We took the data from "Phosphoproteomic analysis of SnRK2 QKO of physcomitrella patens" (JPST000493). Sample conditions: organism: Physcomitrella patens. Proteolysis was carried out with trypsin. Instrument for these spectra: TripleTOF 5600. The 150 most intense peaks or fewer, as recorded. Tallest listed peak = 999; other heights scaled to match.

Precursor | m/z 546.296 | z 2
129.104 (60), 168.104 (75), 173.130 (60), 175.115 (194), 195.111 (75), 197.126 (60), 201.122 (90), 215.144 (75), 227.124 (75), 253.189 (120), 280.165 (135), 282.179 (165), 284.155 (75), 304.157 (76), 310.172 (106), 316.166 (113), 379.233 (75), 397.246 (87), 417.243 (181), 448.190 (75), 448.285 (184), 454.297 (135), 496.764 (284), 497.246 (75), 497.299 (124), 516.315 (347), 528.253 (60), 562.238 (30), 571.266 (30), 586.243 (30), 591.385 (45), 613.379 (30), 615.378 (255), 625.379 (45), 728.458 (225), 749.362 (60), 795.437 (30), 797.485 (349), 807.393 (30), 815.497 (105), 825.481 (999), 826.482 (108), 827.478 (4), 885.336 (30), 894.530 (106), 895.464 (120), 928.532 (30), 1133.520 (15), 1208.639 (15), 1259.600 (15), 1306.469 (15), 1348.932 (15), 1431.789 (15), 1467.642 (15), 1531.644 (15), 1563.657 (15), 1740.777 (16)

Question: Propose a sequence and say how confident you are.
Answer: VPS(+79.97)IVVLER (almost certain, 99%)

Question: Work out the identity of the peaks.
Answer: 175.12 y1, 304.16 y2, 417.24 y3, 516.32 y4, 615.38 y5, 728.46 y6, 895.46 y7, 496.76 y8++, 197.13 b2, 797.49 y7-H3PO4, 894.53 y8-H3PO4, 379.23 b4-H3PO4, 497.30 parent-H3PO4++